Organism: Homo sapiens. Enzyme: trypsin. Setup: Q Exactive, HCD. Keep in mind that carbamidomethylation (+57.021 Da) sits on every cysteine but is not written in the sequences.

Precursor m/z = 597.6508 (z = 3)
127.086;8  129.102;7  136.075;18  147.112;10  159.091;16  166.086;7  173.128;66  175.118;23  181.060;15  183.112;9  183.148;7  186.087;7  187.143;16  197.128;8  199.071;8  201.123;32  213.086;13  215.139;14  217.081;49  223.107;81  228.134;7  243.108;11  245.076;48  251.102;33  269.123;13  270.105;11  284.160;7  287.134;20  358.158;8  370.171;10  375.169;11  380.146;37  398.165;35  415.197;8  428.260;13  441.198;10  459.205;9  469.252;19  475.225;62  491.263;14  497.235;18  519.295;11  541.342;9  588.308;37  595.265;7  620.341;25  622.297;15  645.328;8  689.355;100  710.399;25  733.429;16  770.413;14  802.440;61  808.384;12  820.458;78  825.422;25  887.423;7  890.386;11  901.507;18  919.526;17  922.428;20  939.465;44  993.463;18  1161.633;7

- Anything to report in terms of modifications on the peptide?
  Yes, modified as follows: carbamylation on K5.

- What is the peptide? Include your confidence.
  DELTK(+43.01)NQVSLTCLVK
Certainty: 90%

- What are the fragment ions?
  129.102 y1-H2O; 147.112 y1; 217.081 a2; 245.076 b2; 358.158 b3; 375.169 internal LTC; 441.198 b4-H2O; 459.205 b4; 519.295 y4; 620.341 y5; 733.429 y6; 802.440 y7-H2O; 820.458 y7; 901.507 y8-H2O; 919.526 y8; 1161.633 y10

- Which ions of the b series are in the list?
  b2, b3 and b4.

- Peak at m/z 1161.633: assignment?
  At m/z 1161.633 the ion is y10, which denotes the last 10 residues (NQVSLTCLVK), charge 1+.

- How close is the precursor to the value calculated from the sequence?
  Theory gives m/z 597.6487; the error is then +3.4 ppm.

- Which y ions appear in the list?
  y1, y4, y5, y6, y7, y8 and y10.